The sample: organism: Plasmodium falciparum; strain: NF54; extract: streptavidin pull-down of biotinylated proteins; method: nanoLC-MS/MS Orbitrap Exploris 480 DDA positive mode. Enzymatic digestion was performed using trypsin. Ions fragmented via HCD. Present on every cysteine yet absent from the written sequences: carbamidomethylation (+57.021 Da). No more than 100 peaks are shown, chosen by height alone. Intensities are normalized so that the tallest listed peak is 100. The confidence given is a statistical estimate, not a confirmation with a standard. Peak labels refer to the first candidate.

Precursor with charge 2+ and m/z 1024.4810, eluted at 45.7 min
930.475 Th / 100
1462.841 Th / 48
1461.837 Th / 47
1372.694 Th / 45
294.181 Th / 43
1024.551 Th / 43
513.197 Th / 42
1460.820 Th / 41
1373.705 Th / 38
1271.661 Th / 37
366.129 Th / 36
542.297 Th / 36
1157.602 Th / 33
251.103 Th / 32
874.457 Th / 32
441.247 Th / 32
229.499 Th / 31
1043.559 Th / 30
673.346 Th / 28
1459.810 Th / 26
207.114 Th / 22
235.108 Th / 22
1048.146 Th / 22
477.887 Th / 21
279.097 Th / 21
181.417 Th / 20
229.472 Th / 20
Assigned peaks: 294.18 y2 | 441.25 y3 | 542.30 y4 | 930.48 y8 | 1043.56 y9 | 1157.60 y10 | 1372.69 y12 | 235.11 b2 | 513.20 b4 | 207.11 a2 | 251.10 int(SY) | 279.10 int(YD) | 366.13 int(SYD) | 1373.71 y12+i
Proposed peptide: FSYDYTNNLGSLMTFFK (secure, 99%)
Mods: none | Chemical formula: C96H134N20O28S | Calculated mass: 2046.9397 Da | Precursor error: +3.8 ppm | Explained intensity: 56% | Backbone bonds with an ion: 9 of 16 | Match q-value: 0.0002 | Order not fixed by the main ion series: F1-S2, Y3-D4, T6-N7, G10-M13, F16-K17